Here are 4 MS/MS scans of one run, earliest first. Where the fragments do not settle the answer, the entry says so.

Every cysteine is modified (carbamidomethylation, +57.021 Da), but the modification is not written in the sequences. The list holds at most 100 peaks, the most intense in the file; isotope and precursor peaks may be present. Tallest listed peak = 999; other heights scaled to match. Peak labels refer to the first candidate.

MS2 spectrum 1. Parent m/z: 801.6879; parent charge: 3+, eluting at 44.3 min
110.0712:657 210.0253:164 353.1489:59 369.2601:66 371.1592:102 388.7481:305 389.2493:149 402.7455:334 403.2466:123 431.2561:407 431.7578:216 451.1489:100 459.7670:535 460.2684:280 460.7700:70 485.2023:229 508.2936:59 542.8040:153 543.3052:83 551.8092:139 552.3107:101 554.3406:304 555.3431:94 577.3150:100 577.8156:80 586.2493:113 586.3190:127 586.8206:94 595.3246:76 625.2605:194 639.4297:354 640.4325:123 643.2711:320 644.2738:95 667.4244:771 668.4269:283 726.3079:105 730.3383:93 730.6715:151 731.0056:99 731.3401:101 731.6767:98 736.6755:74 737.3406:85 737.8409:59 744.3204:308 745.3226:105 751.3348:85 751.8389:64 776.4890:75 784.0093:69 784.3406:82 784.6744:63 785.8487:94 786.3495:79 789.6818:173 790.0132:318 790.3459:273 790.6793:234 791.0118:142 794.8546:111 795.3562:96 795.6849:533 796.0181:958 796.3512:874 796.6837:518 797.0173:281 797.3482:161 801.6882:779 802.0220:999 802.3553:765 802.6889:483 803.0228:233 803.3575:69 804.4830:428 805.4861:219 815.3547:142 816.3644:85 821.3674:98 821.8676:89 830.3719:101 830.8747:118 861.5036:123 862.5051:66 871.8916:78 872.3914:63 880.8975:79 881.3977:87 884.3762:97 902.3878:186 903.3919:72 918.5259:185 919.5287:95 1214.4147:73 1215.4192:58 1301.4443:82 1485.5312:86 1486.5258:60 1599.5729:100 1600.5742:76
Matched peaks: -
Ranked matches: no peptide assigned

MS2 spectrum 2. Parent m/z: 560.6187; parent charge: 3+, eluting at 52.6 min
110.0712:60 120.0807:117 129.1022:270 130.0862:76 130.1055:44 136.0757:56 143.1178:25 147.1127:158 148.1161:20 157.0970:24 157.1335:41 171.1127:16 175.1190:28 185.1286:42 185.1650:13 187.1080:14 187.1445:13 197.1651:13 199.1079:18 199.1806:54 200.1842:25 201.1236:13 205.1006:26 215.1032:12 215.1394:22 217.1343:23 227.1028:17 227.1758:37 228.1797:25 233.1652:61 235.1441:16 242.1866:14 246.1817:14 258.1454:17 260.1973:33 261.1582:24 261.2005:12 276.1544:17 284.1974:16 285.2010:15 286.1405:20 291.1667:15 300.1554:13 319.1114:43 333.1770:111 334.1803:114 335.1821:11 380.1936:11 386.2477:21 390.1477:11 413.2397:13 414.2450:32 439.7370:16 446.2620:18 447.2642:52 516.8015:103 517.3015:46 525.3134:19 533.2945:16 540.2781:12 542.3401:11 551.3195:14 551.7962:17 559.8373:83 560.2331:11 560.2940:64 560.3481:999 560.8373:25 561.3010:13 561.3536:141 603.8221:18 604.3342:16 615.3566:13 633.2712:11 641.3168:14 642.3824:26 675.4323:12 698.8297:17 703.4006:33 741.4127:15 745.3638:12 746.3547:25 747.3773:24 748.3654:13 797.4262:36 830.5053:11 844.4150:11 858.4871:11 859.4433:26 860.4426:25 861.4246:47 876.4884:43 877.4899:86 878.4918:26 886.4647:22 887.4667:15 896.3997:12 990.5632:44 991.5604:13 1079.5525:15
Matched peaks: 147.1127 [y1], 246.1817 [y2], 642.3824 [y6], 1079.5525 [y11], 540.2781 [y11(2+)], 641.3168 [y13(2+)], 698.8297 [y14(2+)], 748.3654 [y15(2+)], 185.1286 [b2], 284.1974 [b3], 129.1022 [y1-H2O], 130.0862 [y1-NH3], 157.1335 [a2], 110.0712 [immonium H], 130.1055 [y1-H2O iso1], 148.1161 [y1 iso1]
Ranked matches: {"IAVDAMGGDHAPGEIVK": 0.98}

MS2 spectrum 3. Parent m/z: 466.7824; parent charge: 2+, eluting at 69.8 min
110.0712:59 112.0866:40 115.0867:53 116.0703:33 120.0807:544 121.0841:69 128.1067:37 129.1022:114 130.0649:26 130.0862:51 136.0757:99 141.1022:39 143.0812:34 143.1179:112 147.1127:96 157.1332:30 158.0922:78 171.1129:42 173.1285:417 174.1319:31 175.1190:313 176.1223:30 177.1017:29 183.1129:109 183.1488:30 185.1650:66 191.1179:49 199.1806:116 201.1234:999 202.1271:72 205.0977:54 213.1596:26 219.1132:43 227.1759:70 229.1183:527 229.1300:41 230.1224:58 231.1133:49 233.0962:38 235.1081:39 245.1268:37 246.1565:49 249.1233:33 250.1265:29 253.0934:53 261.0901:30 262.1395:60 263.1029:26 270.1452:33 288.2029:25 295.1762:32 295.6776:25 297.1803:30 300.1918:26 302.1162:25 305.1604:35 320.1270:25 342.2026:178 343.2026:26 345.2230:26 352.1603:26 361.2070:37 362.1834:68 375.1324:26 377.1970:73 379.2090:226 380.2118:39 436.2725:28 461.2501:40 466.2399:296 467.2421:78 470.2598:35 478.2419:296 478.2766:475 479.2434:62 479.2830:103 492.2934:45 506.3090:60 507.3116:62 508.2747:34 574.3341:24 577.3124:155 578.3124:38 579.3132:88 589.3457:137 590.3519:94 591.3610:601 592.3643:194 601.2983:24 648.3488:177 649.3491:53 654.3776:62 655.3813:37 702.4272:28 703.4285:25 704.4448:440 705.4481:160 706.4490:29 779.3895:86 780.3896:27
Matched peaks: 175.1190 [y1], 379.2090 [y3], 478.2766 [y4], 591.3610 [y5], 704.4448 [y6], 229.1183 [b2], 342.2026 [b3], 158.0922 [y1-NH3], 305.1604 [y2-NH3], 362.1834 [y3-NH3], 461.2501 [y4-NH3], 574.3341 [y5-NH3], 201.1234 [a2], 177.1017 [int GF-CO], 185.1650 [int LV-CO], 199.1806 [int LL-CO], 205.0977 [int GF], 213.1596 [int LV], 227.1759 [int LL], 112.0866 [immonium R-NH3], 120.0807 [immonium F], 121.0841 [immonium F iso1], 176.1223 [y1 iso1], 202.1271 [a2 iso1], 230.1224 [b2 iso1], 343.2026 [b3 iso1], 380.2118 [y3 iso1], 479.2830 [y4 iso1], 592.3643 [y5 iso1], 705.4481 [y6 iso1], 706.4490 [y6 iso2]
Ranked matches: {"DLLLVGFR": 0.90}

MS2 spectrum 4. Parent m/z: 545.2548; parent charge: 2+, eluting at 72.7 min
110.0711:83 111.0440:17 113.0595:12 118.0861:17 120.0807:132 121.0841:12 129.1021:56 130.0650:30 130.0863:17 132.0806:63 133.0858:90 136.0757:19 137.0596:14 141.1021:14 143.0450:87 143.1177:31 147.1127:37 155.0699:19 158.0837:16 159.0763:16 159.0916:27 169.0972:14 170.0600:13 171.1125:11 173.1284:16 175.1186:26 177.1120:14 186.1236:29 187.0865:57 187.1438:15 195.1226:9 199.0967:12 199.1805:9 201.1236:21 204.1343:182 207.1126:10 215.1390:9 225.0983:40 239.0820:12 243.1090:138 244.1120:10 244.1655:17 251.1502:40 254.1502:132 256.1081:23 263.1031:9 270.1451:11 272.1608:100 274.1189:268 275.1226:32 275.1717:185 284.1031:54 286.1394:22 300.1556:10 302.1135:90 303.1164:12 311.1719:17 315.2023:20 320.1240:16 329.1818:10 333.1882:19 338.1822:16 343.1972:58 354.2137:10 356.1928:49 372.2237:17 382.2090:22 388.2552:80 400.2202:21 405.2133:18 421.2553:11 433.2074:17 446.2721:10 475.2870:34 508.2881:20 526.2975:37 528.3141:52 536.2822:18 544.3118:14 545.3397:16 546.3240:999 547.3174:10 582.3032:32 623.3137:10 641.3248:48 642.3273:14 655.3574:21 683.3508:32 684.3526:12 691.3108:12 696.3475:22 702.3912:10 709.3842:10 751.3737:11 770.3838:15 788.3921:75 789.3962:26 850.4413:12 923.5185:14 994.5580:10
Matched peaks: 243.1090 [y2], 356.1928 [y3], 526.2975 [y5], 641.3248 [y6], 788.3921 [y7], 302.1135 [b2], 225.0983 [y2-H2O], 338.1822 [y3-H2O], 508.2881 [y5-H2O], 623.3137 [y6-H2O], 770.3838 [y7-H2O], 284.1031 [b2-H2O], 274.1189 [a2], 286.1394 [int DGI], 320.1240 [int FDG], 421.2553 [int GILH], 433.2074 [int FDGI], 110.0711 [immonium H], 120.0807 [immonium F], 159.0916 [immonium W], 121.0841 [immonium F iso1], 244.1120 [y2 iso1], 275.1226 [a2 iso1], 303.1164 [b2 iso1], 642.3273 [y6 iso1], 789.3962 [y7 iso1]
Ranked matches: {"DWFDGILHS": 0.80, "another sequence or form": 0.20}

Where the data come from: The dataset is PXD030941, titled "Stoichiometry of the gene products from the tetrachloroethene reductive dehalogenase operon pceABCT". The sample under study is from Dehalobacter restrictus. The peptides come from proteins digested with trypsin. For these measurements the instrument was Orbitrap Exploris 480 and fragmentation was done by HCD.